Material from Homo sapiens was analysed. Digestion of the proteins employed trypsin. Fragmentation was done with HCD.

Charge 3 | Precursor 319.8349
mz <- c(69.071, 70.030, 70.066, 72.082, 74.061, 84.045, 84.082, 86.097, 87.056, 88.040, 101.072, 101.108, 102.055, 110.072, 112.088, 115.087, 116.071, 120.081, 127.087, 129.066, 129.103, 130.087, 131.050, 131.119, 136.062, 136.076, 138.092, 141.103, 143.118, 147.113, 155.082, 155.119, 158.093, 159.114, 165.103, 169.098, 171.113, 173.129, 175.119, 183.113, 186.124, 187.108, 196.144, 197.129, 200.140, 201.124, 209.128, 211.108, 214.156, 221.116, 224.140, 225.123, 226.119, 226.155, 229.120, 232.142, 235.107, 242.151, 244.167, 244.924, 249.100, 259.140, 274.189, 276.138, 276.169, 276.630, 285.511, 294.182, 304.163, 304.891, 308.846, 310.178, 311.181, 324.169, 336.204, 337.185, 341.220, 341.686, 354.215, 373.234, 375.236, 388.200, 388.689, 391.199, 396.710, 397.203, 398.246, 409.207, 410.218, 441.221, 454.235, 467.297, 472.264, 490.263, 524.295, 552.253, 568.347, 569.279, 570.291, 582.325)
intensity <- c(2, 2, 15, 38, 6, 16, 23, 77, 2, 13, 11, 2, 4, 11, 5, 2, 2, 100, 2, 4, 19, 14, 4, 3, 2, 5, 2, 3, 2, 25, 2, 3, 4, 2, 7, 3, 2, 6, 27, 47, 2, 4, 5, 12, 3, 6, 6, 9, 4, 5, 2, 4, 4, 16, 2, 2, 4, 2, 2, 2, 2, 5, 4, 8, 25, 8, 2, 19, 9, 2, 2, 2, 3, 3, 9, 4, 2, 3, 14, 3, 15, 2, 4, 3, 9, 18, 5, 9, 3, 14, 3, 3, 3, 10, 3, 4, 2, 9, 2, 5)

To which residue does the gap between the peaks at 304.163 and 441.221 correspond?
Gap: 137.058 | Match: histidine (H) | Residue mass: 137.059

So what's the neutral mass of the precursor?
Neutral mass = 3 × (m/z − 1.00728) = 956.483 Da.

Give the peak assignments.
* 175.119 = y1
* 304.163 = y2
* 441.221 = y3
* 221.116 = y3²⁺
* 569.279 = y4
* 341.686 = y5²⁺
* 276.138 = b2
* 158.093 = y1-NH3
* 552.253 = y4-NH3
* 276.630 = y4-NH3²⁺
* 396.710 = y6-H2O²⁺
* 397.203 = y6-NH3²⁺
* 84.045 = Imm-E-H2O
* 86.097 = Imm-L/I
* 101.072 = Imm-Q
* 102.055 = Imm-E
* 110.072 = Imm-H
* 112.088 = Imm-R-NH3
* 120.081 = Imm-F

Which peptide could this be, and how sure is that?
FQLQHER (98%)
Probable co-eluting peptide: KPQLDVTR, 3+, precursor 319.52. Ions: b2 226.155, y2 276.169, b3 354.215, y3 375.236, b4 467.297, y4 490.263, b5 582.325